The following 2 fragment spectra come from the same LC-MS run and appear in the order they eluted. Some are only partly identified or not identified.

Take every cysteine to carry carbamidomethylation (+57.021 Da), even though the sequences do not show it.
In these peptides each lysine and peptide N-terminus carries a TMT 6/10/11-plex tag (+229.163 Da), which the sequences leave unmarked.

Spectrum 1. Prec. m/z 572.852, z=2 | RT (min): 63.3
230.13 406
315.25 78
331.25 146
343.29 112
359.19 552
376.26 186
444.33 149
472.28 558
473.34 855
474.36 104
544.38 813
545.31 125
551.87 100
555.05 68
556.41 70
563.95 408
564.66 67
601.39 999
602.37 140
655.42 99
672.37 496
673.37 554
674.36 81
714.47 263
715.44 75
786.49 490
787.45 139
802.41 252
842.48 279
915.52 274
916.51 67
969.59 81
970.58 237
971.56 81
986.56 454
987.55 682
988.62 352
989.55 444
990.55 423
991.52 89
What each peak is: [(545.31, "y(4)"), (673.37, "y(5) +Q"), (786.49, "y(6) +L"), (359.19, "b(1) +E"), (472.28, "b(2) +L"), (970.58, "b(6)"), (655.42, "y(5)-H2O"), (331.25, "y(2) or a(1)"), (444.33, "y(3) or a(2)"), (563.95, "parent-H2O++"), (564.66, "parent-NH3++"), (674.36, "y(5) 13C"), (787.45, "y(6) 13C"), (971.56, "b(6) 13C")]
Assignment: ELQTLRR, probability 45%; else LQETLRR, probability 30%; else IEQITRR, probability 15%

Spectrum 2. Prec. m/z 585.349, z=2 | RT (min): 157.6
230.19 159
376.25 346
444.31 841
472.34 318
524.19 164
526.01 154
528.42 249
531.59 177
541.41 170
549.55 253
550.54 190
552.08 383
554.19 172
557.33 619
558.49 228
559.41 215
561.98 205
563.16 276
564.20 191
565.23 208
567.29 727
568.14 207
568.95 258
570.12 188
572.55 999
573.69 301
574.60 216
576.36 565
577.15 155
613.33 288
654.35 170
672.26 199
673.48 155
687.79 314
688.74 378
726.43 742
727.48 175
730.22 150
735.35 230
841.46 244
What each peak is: [(613.33, "y(5)"), (726.43, "y(6) +I"), (841.46, "y(7) +D"), (444.31, "b(2) +VD"), (557.33, "b(3) +I"), (654.35, "b(4) +P"), (576.36, "parent-H2O++"), (558.49, "b(3) 13C"), (727.48, "y(6) 13C")]
Assignment: VDIPPLMR, probability 65%; else something else, probability 35%

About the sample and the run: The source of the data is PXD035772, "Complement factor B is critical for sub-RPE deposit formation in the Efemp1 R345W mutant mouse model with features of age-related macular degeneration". The analysed material came from Mus musculus. Enzyme: trypsin. Instrument = Orbitrap Fusion Lumos; fragmentation = CID. Low-resolution MS/MS; allow 0.5 m/z on fragment masses.